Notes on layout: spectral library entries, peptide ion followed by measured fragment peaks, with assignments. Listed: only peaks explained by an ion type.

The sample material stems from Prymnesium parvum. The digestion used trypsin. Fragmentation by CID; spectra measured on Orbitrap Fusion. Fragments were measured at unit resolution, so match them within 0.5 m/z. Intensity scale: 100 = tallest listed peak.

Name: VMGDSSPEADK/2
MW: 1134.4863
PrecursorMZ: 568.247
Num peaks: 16
203.14 23 a2
231.15 20 b2
262.11 2 y2
288.17 2 b3
333.16 2 y3
403.16 7 b4
472.17 2 b5-H2O
490.20 3 b5
518.69 11 y10++
541.26 1 y5-H2O
733.32 12 y7
848.41 4 y8
874.49 3 b9
905.48 100 y9
989.34 3 b10
1036.46 4 y10
Conf.: near certain, 99%

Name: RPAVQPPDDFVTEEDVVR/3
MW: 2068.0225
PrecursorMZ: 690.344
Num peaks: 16
274.16 17 y2
424.19 27 b4 or y7++
488.32 27 y4
552.35 60 b5
562.27 40 b10++
611.80 62 b11++
617.40 43 y5
662.79 25 y11++ or b12++
727.35 21 b13++
746.42 27 y6 or b7
759.65 30 y13++
847.45 100 y7
848.43 63 y7 iso1
946.55 16 y8
1123.53 19 b10
1124.60 14 b10 iso1
Conf.: near certain, 99%

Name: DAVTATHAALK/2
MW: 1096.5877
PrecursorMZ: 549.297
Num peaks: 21
187.14 17 b2
286.11 19 b3
331.30 5 y3
387.16 11 b4
402.26 10 y4
406.73 20 y8++
440.15 11 b5-H2O
456.24 43 y9++
491.75 14 y10++
521.29 6 y5-H2O
531.25 64 a6
539.45 13 y5
540.25 65 p-H2O++
640.30 35 y6
711.40 34 y7
794.48 7 y8-H2O
812.57 100 y8
813.45 24 y8 iso1
838.53 7 b9
911.57 12 y9
951.51 16 b10
Conf.: near certain, 99%

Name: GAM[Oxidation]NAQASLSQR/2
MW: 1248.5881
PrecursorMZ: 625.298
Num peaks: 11
390.09 36 b4 or y3
461.06 24 b5
561.25 34 y10++ or a6
589.29 29 b6
590.32 37 y5
616.72 100 p-H2O++
660.17 13 b7
661.30 20 y6
789.46 30 y7
860.62 16 y8 or b9
974.53 21 y9
Conf.: near certain, 99%

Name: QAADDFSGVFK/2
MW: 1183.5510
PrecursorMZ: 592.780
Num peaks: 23
200.11 2 b2
254.12 2 b3-NH3
294.19 20 y2
369.17 6 b4-NH3
450.27 7 y4
484.22 12 b5-NH3
485.21 2 b5-NH3 iso1
493.20 3 y9++
537.40 15 y5
538.47 2 y5 iso1
583.81 100 p-H2O++
631.29 5 b6-NH3
684.35 10 y6
685.39 3 y6 iso1
718.29 3 b7-NH3
775.24 2 b8-NH3
799.46 8 y7
800.40 4 y7 iso1
874.36 8 b9-NH3
875.39 2 b9-NH3 iso1
914.56 3 y8
985.48 6 y9
1021.49 2 b10-NH3
Conf.: near certain, 99%